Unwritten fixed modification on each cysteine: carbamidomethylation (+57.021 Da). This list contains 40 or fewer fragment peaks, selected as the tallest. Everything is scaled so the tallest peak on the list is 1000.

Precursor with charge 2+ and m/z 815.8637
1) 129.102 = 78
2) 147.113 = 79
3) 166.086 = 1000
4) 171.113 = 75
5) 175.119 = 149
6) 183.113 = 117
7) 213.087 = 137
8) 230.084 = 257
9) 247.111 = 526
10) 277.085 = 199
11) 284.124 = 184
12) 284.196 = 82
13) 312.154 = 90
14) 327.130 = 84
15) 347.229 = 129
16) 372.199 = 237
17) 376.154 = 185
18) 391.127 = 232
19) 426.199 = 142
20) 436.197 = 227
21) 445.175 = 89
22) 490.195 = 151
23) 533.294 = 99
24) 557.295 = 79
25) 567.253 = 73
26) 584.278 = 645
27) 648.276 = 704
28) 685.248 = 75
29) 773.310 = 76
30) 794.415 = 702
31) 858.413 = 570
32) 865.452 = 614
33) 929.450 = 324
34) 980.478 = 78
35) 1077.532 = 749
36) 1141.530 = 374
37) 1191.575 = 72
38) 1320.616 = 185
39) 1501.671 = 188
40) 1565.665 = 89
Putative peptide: VM[Oxidation]ENPDAPIPDNM[Oxidation]R (prob. 99%)
Elemental formula: C66H107N19O25S2
Cleavages seen: 8 of 13
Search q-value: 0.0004
Residues the ladder does not order: V1-M2, P5-D6, P8-I9, P10-D11, N12-M13
Labelled peaks: 175.119 y1, 436.197 y3, 648.276 y5, 858.413 y7, 929.450 y8, 1141.530 y10, 247.111 b2, 376.154 b3, 490.195 b4, 773.310 b7, 372.199 y3-CH4SO, 584.278 y5-CH4SO, 794.415 y7-CH4SO, 865.452 y8-CH4SO, 980.478 y9-CH4SO, 1077.532 y10-CH4SO, 1191.575 y11-CH4SO, 1320.616 y12-CH4SO, 183.113 b2-CH4SO, 312.154 b3-CH4SO, 426.199 b4-CH4SO, 685.248 b6-NH3, 284.124 PDA internal, 327.130 NPD internal, 391.127 M[Oxidation]EN internal

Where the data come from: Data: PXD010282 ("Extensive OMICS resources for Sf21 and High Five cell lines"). The study's record names Spodoptera frugiperda and Trichoplusia ni. The sample: strain: Sf21; material: cells; extract: tryptic peptides, high pH reversed-phase prefractionated; method: MaxQuant Andromeda peak list, HCD FTMS. Protease: trypsin. Multiply charged fragments may be listed at their singly charged m/z, since the data were charge-deconvoluted.